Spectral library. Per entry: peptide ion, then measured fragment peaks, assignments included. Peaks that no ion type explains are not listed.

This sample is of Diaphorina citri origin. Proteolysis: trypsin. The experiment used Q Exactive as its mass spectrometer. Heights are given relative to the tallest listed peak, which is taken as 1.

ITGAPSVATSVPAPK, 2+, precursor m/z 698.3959
  mz[129.1022]=0.524 [y1-H2O]
  mz[130.0860]=0.159 [y1-NH3]
  mz[147.1126]=0.169 [y1]
  mz[159.0763]=0.180 [TG internal]
  mz[167.0809]=0.155 [PS-H2O internal]
  mz[169.0961]=0.067 [AP internal]
  mz[185.0916]=0.199 [PS internal]
  mz[187.1436]=0.312 [a2]
  mz[197.1289]=0.113 [b2-H2O]
  mz[215.1389]=0.423 [b2]
  mz[226.1542]=0.083 [y2-H2O]
  mz[230.1131]=0.229 [TGA internal]
  mz[244.1648]=0.499 [y2]
  mz[254.1493]=1.000 [b3-H2O]
  mz[266.1498]=0.110 [PAP internal]
  mz[272.1582]=0.287 [b3]
  mz[315.2014]=0.387 [y3]
  mz[325.1846]=0.072 [b4-H2O]
  mz[343.1949]=0.112 [b4]
  mz[355.1989]=0.066 [APSV internal]
  mz[412.2578]=0.646 [y4]
  mz[598.3513]=0.104 [y6]
  mz[770.4384]=0.385 [y8]
  mz[869.5053]=0.070 [y9]
  mz[956.5362]=0.078 [y10]
  mz[1053.5913]=0.778 [y11]
  mz[1181.6476]=0.146 [y13]
Match confidence: 0.99

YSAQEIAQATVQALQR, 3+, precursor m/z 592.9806
  mz[136.0754]=0.512 [Y immonium]
  mz[173.1280]=0.230 [TV-CO internal]
  mz[175.1188]=0.322 [y1]
  mz[200.1034]=0.474 [AQ internal]
  mz[201.1232]=0.253 [TV internal]
  mz[223.1067]=0.173 [a2]
  mz[233.0923]=0.132 [b2-H2O]
  mz[303.1763]=0.162 [y2]
  mz[416.1806]=0.167 [SAQE internal]
  mz[416.2618]=0.395 [y3]
  mz[487.2973]=0.663 [y4]
  mz[598.3281]=0.200 [y5-NH3]
  mz[615.3566]=1.000 [y5]
  mz[714.4243]=0.564 [y6]
  mz[763.3636]=0.226 [b7]
  mz[815.4795]=0.302 [y7]
  mz[886.5037]=0.433 [y8]
Match confidence: 0.99